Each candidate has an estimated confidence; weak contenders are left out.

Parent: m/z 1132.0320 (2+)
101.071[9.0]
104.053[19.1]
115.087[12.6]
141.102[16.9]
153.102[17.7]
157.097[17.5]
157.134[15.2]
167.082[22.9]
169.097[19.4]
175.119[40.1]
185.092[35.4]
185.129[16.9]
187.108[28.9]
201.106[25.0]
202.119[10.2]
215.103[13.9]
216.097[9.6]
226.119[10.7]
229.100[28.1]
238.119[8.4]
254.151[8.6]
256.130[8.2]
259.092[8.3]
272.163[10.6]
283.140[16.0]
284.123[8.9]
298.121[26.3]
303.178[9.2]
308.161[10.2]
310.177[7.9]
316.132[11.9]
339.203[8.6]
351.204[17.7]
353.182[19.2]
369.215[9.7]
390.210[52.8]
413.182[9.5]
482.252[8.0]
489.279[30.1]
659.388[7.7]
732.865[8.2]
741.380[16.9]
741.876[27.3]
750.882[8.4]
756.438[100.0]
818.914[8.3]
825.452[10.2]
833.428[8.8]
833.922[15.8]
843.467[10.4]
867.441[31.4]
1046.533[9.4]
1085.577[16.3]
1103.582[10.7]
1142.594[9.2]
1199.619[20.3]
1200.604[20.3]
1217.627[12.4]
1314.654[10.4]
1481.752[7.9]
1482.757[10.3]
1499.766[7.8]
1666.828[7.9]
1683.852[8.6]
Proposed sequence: AISPMPS[Phospho]PANGGPYSPGLVSQR, probability 0.75 or AIS[Phospho]PMPSPANGGPYSPGLVSQR, probability 0.15 or AISPMPSPANGGPYS[Phospho]PGLVSQR, probability 0.10
Organism: Neurospora crassa
Neutral mass: 2262.049 Da
Fragment matches, taking the likeliest candidate:
mz,ion
756.44,y7
390.21,y3
175.12,y1
185.09,SP internal
489.28,y4
187.11,VS internal
229.10,PM internal
741.88,y15-NH3++
298.12,SPM-H2O internal
201.11,PM-CO internal
167.08,SP-H2O internal
1200.60,y12-NH3
1199.62,y12-H2O
169.10,PA internal
104.05,Imm-M
351.20,b4-H2O
157.10,SP-CO internal
141.10,PA-CO internal
185.13,b2
741.38,y15-H2O++
1085.58,y10-H2O
283.14,PAN internal
833.92,y17-H3PO4++ isotope
157.13,a2
1217.63,y12
316.13,SPM internal
1103.58,y10
272.16,b3
843.47,y8
1314.65,y13-NH3
1482.76,y15-H2O isotope
825.45,y8-H2O
369.22,b4
216.10,SQ internal
303.18,y2
1142.59,y11-H2O
101.07,Imm-Q
833.43,y17-H3PO4++
254.15,b3-H2O
1481.75,y15-H2O
1499.77,y15
659.39,y6

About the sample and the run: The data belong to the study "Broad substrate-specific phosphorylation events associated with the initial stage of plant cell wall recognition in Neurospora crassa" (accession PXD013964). Sampled organism(s): Neurospora crassa. Experimental condition: strain: FGSC 2489; genotype: wild type; medium: Vogel's salts, pre-grown on 2% sucrose; treatment: D-glucose; dose: 2 mM; time: 2 minute; extract: IMAC phosphopeptide enrichment. The sample was digested using trypsin. MS instrument: Q Exactive.